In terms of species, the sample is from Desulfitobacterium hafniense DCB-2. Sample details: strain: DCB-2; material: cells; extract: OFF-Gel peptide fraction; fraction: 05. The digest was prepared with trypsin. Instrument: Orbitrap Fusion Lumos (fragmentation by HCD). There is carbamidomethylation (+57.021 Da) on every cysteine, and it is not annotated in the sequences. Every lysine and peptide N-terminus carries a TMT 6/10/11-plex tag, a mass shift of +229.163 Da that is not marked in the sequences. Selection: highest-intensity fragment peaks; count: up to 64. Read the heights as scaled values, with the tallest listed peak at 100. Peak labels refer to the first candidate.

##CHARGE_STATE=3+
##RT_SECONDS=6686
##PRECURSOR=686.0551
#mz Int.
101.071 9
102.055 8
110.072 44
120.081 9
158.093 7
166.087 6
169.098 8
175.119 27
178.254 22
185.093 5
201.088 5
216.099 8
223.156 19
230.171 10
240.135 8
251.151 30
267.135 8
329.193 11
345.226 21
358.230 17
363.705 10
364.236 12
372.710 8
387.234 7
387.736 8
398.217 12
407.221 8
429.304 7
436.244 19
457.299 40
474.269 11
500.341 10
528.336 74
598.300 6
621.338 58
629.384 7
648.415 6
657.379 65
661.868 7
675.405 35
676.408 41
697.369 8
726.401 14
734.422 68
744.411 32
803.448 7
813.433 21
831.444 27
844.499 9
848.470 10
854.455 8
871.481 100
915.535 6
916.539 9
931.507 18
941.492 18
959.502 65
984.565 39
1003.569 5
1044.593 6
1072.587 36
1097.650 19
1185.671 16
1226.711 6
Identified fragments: 101.07 [imm(Q)], 102.06 [imm(E)], 110.07 [imm(H)], 120.08 [imm(F)], 158.09 [y1-NH3], 175.12 [y1], 201.09 [int AE], 216.10 [int SQ], 223.16 [int IH-CO], 230.17 [intact tag], 251.15 [int IH], 345.23 [y3], 358.23 [b2], 364.24 [int LIH], 398.22 [int HLF], 429.30 [a3], 436.24 [y7^2], 457.30 [b3], 474.27 [y4], 500.34 [a4], 528.34 [b4], 621.34 [y5], 629.38 [a5], 657.38 [b5], 661.87 [b11^2], 726.40 [b6-H2O], 734.42 [y6], 744.41 [b6], 803.45 [a7], 813.43 [b7-H2O], 831.44 [b7], 854.46 [y7-NH3], 871.48 [y7], 931.51 [a8], 941.49 [b8-H2O], 959.50 [b8], 984.57 [y8], 1044.59 [a9], 1072.59 [b9], 1097.65 [y9], 1185.67 [b10]
First choice: GAVAESSQLIHLFEAVR
Confidence: very strong, 99%
Theoretical neutral mass: 2055.1316 Da
Error: +5.8 ppm
Matched intensity: 80%
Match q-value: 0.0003
Protein match: Hydrogenase large subunit domain protein (Dhaf_0996, B8FYG9)
Protein positions: 183-199
Protein's organism: Desulfitobacterium hafniense
Observed mass: 2055.143 Da
Cleavage: one end was not made by the enzyme